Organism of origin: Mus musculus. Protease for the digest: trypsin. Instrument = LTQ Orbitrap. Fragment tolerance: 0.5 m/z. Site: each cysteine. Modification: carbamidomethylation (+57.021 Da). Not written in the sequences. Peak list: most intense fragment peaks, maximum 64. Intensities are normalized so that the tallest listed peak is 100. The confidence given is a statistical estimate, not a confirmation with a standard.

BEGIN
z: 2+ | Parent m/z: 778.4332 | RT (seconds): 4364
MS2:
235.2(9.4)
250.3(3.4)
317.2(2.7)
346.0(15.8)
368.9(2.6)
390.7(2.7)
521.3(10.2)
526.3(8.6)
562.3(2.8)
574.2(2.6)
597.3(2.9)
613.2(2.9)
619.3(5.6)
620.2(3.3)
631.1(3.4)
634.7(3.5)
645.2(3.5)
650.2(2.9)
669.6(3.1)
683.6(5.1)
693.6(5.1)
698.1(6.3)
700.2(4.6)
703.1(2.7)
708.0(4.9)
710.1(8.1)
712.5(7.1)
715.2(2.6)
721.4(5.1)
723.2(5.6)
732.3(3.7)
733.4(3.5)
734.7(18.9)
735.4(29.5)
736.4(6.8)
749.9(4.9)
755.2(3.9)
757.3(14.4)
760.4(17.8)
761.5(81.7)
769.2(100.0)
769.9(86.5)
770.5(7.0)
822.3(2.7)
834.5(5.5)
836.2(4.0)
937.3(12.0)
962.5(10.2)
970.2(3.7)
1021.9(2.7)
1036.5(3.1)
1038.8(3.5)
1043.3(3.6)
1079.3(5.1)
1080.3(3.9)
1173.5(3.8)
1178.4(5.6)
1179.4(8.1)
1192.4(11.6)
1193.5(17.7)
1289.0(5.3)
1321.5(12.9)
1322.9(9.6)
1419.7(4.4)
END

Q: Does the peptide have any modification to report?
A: Yes, this peptide carries a heavy SILAC label on K14.

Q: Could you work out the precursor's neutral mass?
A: 1554.852 Da. Working: subtract the proton mass 1.00728 from the m/z, then multiply by 2.

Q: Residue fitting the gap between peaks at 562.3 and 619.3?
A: The gap is 57.0, which matches glycine (G), residue mass 57.0.

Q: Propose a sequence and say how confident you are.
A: HPELFEALGIAQPK[Label:13C(6)] (secure)

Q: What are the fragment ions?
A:
562.3  y_5
619.3  y_6
732.3  y_7
1192.4  y_11
1321.5  y_12
710.1  y_13(2+)
235.2  b_2
937.3  b_8
1178.4  b_11
715.2  y_7-NH3
346.0  b_3-H2O
735.4  b_6-H2O
769.2  p-H2O(2+)
736.4  b_6-H2O 13C

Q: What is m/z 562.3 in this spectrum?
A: The peak at m/z 562.3 is assigned to y_5, which represents the last 5 residues (IAQPK), charge 1+.

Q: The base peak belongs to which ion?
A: For m/z 769.2, the assignment is p-H2O(2+): the whole peptide after loss of water.

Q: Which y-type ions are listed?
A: y5, y6, y7, y11, y12 and y13.